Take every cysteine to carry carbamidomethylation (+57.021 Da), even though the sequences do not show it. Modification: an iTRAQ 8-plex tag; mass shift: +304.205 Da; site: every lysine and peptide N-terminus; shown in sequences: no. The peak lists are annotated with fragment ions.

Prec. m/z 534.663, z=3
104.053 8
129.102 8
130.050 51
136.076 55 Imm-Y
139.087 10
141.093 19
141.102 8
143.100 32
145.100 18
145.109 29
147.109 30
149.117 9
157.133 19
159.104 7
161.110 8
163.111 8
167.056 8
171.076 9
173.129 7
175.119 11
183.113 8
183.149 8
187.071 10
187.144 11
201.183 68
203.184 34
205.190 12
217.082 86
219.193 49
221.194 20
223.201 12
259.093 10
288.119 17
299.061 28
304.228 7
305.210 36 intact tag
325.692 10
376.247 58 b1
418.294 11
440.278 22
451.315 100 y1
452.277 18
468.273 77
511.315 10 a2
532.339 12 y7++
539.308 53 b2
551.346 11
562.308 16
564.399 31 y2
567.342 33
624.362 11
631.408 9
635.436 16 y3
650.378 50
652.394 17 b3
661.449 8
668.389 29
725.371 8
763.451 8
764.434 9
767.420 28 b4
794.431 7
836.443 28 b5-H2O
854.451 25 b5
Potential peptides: {"AYLDSLAIK": "99%"}
PTMs: only the fixed ones
Calculated mass: 1600.9650 Da
Backbone bonds with an ion: 8 of 8
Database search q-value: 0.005
Order taken from the database: none

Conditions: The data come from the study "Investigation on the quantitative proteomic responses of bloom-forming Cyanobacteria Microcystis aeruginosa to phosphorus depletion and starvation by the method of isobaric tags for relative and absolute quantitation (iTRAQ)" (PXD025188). The sample comes from Microcystis aeruginosa. Conditions of this sample: strain: FACHB-905; material: cells; medium: BG-11 with varied phosphorus; time: 7 days; mixed conditions: phosphorus 5.4 mg/L (2 replicates), 0.054 mg/L (3 replicates), 0 mg/L (3 replicates); fraction: SCX fraction 6. Enzyme used for proteolysis: trypsin. How were the spectra acquired? On Q Exactive HF, using HCD.